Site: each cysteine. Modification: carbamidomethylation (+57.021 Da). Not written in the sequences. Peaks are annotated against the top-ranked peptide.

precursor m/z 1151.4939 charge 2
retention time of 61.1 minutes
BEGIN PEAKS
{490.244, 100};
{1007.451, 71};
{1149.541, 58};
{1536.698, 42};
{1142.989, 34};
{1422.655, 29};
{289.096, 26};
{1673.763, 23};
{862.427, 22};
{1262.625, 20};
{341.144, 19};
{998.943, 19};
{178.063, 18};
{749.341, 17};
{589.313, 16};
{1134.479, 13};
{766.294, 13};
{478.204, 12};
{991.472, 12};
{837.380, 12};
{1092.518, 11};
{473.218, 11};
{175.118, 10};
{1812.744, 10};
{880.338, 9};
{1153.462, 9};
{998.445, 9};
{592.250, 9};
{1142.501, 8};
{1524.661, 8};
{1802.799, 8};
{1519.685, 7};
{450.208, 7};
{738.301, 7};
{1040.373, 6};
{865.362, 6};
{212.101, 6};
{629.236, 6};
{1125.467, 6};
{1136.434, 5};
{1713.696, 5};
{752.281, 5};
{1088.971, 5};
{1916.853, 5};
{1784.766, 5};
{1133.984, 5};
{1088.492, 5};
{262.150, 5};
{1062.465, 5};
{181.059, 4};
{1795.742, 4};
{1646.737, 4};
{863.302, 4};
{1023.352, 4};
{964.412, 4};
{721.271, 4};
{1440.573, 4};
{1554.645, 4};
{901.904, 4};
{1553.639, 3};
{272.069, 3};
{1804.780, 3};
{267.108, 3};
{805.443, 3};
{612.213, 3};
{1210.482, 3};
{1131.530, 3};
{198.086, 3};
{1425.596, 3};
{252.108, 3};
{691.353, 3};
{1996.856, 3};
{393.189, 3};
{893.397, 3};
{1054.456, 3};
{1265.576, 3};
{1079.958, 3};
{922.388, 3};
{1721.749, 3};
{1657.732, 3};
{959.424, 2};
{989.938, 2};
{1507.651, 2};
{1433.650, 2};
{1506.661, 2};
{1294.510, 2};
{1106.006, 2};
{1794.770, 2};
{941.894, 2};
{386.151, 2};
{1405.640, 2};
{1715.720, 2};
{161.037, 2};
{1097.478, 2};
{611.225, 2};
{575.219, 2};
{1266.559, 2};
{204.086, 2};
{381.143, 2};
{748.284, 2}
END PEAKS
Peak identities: {"y1 +R": 175.12, "y2 +S": 262.15, "y3 +M": 393.19, "y4 +P": 490.24, "y5 +V": 589.31, "y6 +C": 749.34, "y7 +L": 862.43, "y8 +E": 991.47, "y9 +T": 1092.52, "y10 +G": 1149.54, "y11 +L": 1262.63, "y12 +C": 1422.66, "y13 +N": 1536.70, "y14 +H": 1673.76, "y14(2+)": 837.38, "y15 +E": 1802.80, "y15(2+)": 901.90, "y16 +N": 1916.85, "y17(2+) +P": 1007.45, "b2 +CQ": 289.10, "b3 +P": 386.15, "b5 +NE": 629.24, "b6 +H": 766.29, "b7 +N": 880.34, "b8 +C": 1040.37, "b9 +L": 1153.46, "b10 +G": 1210.48, "b12 +TE": 1440.57, "b13 +L": 1553.64, "b14 +C": 1713.70, "b15 +V": 1812.74, "y4-NH3": 473.22, "y10-H2O": 1131.53, "y12-NH3": 1405.64, "y13-NH3": 1519.69, "y15-NH3(2+)": 893.40, "y17-NH3": 1996.86, "y17-H2O(2+)": 998.45, "y17-NH3(2+)": 998.94, "y18-H2O(2+)": 1062.47, "b2-NH3": 272.07, "b5-H2O": 611.23, "b5-NH3": 612.21, "b6-H2O": 748.28, "b7-NH3": 863.30, "b8-NH3": 1023.35, "b9-NH3": 1136.43, "b11-NH3": 1294.51, "a6": 738.30, "parent-H2O(2+)": 1142.50, "parent-NH3(2+)": 1142.99, "internal PN": 212.10, "internal HN": 252.11, "internal EH": 267.11, "internal PNE": 341.14, "internal PNEH": 478.20, "internal PNEHN": 592.25, "internal PNEHNC": 752.28, "b13 isotope": 1554.65}
Leading candidate: CQPNEHNCLGTELCVPMSR [0.99]
Chemical formula: C91H148N30O32S4 | Calculated mass: 2300.9759 Da | Intensity explained: 82% | Cleavages seen: 17 of 18 | Protein: Prolow-density lipoprotein receptor-related protein 1 (LRP1, Q07954) | Location: 72-90 | Measured neutral mass: 2300.973 Da | Order not fixed by the main ion series: C1-Q2

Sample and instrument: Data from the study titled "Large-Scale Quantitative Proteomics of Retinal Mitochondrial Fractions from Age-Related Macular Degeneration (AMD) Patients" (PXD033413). Sample: Homo sapiens. Sample details: material: retinal pigment epithelium, organelle-enriched fraction; clinical group: early AMD (Minnesota Grading System stage 2). Digestion of the proteins employed trypsin. Spectra from Orbitrap Fusion Lumos.